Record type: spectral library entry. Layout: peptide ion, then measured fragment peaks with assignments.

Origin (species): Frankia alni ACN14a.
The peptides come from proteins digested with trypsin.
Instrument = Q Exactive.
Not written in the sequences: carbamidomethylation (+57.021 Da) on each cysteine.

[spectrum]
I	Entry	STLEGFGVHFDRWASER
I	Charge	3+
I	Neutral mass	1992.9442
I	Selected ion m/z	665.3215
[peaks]
1215.614 0.35; 1128.579 0.18; 1116.588 0.16; 1112.550 0.18; 1082.527 0.14;
1017.521 0.42; 999.532 0.24; 930.487 0.17; 903.440 0.53 y(15) 2+; 900.396 0.10;
894.929 0.07 y(15)-NH3 2+; 884.528 0.08; 874.978 0.14; 846.898 0.83 y(14) 2+; 837.895 0.20 y(14)-H2O 2+;
817.405 0.24; 804.407 0.12 y(6); 782.375 1.00 y(13) 2+; 773.867 0.09 y(13)-NH3 2+; 769.484 0.09;
764.431 0.10; 754.367 0.19 y(12) 2+ isotope; 753.868 0.16 y(12) 2+; 702.382 0.13; 680.332 0.36 y(11) 2+;
674.346 0.07; 673.351 0.15; 658.397 0.08; 656.406 0.25; 648.311 0.09 y(5);
647.341 0.07; 645.348 0.09; 602.286 0.17 y(9) 2+; 572.259 0.08; 557.272 0.10;
556.778 0.17; 461.187 0.08; 450.702 0.14; 443.217 0.11; 440.215 0.07;
428.286 0.08; 373.220 0.31; 315.204 0.18; 313.188 0.07; 284.160 0.28 b(3)-H2O;
244.166 0.34; 243.133 0.12; 217.134 0.37; 217.082 0.11; 215.141 0.11;
214.119 0.49; 201.123 0.22; 189.087 0.28 b(2); 187.144 0.12; 186.124 0.12;
185.164 0.13; 183.113 0.09; 175.119 0.36 y(1); 173.129 0.19; 171.077 0.13 b(2)-H2O;
169.097 0.09; 161.092 0.16 a(2); 147.113 0.08; 143.082 0.14
ID confidence: 0.99

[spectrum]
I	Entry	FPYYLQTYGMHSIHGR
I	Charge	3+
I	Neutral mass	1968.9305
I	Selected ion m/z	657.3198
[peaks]
1286.611 0.24 y(11); 1158.550 0.56 y(10); 1099.511 0.60; 1057.500 0.42 y(9); 986.479 0.11;
970.470 0.43; 932.468 0.26; 899.431 0.38; 894.437 0.66 y(8); 889.417 0.15 b(15)-H2O 2+;
888.417 0.15; 863.416 0.33 y(14) 2+; 859.442 0.22; 837.420 0.16 y(7); 800.361 0.63;
781.881 0.46 y(13) 2+; 777.862 0.45; 746.365 0.14; 729.336 0.13; 706.375 0.50 y(6);
700.349 0.50 y(12) 2+; 699.311 0.21; 694.375 0.19; 669.365 0.13; 665.312 0.17;
644.302 0.12; 643.808 0.19 y(11) 2+; 635.294 0.43 y(11)-NH3 2+; 634.802 0.21 y(11)-H2O 2+; 626.289 0.18;
608.295 0.33 y(15) 3+; 607.793 0.11; 579.777 0.26 y(10) 2+; 569.315 0.70 y(5); 550.782 0.21;
529.253 0.17 y(9) 2+; 518.911 0.35; 493.236 0.17; 482.285 0.26 y(4); 424.186 0.37 internal PYY;
415.221 0.12; 408.193 0.16 b(3); 369.199 0.42 y(3); 353.690 0.21 y(6) 2+; 344.182 0.15;
343.198 0.12 internal LQT; 327.134 0.34 internal YY; 299.139 0.42 internal YY-CO; 277.153 0.10 internal YL; 261.123 0.54 internal PY;
249.160 0.19 internal YL-CO; 245.128 0.41 b(2); 242.150 0.19 internal LQ; 233.128 0.74 internal PY-CO; 232.140 0.32 y(2);
230.112 0.14 internal QT; 217.134 0.52 a(2); 215.139 0.44; 187.144 1.00; 175.119 0.38 y(1);
171.149 0.19; 169.097 0.15; 141.102 0.11; 136.076 0.96 Y immonium
ID confidence: 0.99